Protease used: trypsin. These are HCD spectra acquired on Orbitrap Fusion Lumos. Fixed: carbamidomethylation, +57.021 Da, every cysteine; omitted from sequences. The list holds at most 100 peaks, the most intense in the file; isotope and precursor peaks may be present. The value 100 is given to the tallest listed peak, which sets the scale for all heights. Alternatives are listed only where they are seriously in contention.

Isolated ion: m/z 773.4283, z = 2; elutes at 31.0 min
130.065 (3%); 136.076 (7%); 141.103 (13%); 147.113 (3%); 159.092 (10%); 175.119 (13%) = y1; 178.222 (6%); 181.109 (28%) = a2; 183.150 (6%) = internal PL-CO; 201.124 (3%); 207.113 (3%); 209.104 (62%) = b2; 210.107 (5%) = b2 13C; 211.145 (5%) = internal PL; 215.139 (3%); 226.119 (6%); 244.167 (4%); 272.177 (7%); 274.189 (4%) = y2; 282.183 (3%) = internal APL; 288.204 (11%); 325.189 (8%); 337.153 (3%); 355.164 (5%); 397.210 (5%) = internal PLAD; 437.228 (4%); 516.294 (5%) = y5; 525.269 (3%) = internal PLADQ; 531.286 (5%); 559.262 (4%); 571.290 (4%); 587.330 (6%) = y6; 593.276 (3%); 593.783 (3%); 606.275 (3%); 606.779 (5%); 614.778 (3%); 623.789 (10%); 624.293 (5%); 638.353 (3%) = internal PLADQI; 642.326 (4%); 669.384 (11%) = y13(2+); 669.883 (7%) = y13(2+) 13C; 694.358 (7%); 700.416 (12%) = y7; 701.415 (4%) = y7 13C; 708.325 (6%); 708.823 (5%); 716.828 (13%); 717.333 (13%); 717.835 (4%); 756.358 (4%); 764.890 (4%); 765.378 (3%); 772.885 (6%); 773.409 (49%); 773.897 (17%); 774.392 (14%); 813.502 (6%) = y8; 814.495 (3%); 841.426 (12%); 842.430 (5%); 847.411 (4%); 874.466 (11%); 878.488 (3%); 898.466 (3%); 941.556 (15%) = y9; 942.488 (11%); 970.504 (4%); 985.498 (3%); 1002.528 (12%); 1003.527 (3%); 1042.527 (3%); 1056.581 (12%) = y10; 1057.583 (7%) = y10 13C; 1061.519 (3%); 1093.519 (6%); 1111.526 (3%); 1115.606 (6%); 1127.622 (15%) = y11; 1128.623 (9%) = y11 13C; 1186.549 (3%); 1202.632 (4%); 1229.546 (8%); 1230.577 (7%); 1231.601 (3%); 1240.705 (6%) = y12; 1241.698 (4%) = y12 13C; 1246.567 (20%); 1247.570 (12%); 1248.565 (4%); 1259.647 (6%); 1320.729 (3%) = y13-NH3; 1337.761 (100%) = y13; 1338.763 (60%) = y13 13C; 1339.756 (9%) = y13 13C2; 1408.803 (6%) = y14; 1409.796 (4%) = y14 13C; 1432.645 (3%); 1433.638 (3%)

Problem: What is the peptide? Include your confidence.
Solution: HAPLADQILAGNAVR (99%)

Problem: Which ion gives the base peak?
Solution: The peak at m/z 1337.761 belongs to y13, i.e. the last 13 residues (PLADQILAGNAVR), charge 1+.

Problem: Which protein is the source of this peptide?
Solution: Bystin (BYSL, Q13895), residues 16 to 30.

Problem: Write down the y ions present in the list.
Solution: y1, y2, y5, y6, y7, y8, y9, y10, y11, y12, y13 and y14.